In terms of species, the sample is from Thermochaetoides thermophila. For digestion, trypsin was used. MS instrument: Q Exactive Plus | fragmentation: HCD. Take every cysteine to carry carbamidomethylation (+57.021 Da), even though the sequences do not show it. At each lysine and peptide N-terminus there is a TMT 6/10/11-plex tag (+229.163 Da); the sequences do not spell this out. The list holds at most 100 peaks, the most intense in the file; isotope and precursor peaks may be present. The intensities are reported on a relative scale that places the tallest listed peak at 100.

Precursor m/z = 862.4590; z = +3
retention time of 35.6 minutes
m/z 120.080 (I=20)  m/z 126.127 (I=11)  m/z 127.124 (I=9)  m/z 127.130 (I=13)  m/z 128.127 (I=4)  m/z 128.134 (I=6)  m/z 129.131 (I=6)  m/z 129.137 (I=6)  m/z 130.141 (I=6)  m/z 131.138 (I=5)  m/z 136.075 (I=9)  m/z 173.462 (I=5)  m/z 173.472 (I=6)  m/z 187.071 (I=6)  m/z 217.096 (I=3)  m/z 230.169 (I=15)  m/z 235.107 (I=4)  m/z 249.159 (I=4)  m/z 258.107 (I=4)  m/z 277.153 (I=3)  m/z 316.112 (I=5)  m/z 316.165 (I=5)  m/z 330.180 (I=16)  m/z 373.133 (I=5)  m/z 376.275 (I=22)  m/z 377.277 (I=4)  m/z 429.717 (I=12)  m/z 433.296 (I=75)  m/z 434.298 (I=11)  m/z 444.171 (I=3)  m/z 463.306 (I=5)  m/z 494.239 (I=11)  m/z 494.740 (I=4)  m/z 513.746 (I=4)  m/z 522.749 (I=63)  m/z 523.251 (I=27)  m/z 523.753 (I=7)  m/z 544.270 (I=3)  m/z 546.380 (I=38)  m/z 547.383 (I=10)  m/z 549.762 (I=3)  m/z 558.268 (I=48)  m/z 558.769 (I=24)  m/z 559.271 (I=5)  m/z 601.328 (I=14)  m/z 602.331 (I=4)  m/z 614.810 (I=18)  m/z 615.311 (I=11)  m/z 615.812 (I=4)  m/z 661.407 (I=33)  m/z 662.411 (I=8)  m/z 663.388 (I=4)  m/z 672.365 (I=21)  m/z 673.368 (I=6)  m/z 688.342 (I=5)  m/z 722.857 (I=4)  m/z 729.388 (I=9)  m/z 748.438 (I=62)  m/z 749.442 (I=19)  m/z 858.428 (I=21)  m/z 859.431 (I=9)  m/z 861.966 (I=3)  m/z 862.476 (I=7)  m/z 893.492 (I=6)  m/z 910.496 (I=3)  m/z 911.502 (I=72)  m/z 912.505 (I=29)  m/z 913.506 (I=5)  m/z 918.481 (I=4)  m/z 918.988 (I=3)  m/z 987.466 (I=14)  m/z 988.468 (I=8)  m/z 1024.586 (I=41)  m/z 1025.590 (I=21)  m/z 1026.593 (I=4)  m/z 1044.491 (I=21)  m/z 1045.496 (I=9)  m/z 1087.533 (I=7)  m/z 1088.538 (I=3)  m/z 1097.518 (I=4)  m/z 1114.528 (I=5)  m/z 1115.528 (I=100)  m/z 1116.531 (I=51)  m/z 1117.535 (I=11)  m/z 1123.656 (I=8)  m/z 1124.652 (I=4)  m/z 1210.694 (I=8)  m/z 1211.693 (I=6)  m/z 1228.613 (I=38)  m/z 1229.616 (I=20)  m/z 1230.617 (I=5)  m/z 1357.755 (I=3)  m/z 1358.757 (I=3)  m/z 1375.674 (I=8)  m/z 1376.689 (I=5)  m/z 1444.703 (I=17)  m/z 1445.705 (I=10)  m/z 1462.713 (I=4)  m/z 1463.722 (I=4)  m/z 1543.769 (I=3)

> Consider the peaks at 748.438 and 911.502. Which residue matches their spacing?
The gap amounts to 163.064; the matching residue is tyrosine (Y) at residue mass 163.063.

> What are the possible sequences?
GWQAGEEGALFSVLYSDIGK - almost certain

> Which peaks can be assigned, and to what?
376.275 → y1
433.296 → y2
546.380 → y3
661.407 → y4
748.438 → y5
911.502 → y6
1024.586 → y7
1123.656 → y8
1210.694 → y9
1357.755 → y10
601.328 → b3
672.365 → b4
729.388 → b5
858.428 → b6
987.466 → b7
1044.491 → b8
1115.528 → b9
1228.613 → b10
1375.674 → b11
1462.713 → b12
893.492 → y6-H2O
1097.518 → b9-H2O
1444.703 → b12-H2O
1543.769 → b13-H2O
1087.533 → a9
187.071 → internal-GE
217.096 → internal-FS-H2O
235.107 → internal-FS
249.159 → internal-LY-CO
258.107 → internal-AGE
277.153 → internal-LY
316.112 → internal-GEE
373.133 → internal-GEEG
120.080 → immonium F
136.075 → immonium Y
230.169 → whole tag
126.127 → reporter ion
127.124 → reporter ion
127.130 → reporter ion
128.127 → reporter ion
128.134 → reporter ion
129.131 → reporter ion
129.137 → reporter ion
130.141 → reporter ion
131.138 → reporter ion
377.277 → y1 M+1
434.298 → y2 M+1
547.383 → y3 M+1
602.331 → b3 M+1
662.411 → y4 M+1
673.368 → b4 M+1
749.442 → y5 M+1
859.431 → b6 M+1
912.505 → y6 M+1
913.506 → y6 M+2
988.468 → b7 M+1
1025.590 → y7 M+1
1026.593 → y7 M+2
1045.496 → b8 M+1
1088.538 → a9 M+1
1116.531 → b9 M+1
1117.535 → b9 M+2
1124.652 → y8 M+1
1211.693 → y9 M+1
1229.616 → b10 M+1
1230.617 → b10 M+2
1358.757 → y10 M+1
1376.689 → b11 M+1
1445.705 → b12-H2O M+1
1463.722 → b12 M+1

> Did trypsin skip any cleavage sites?
Zero.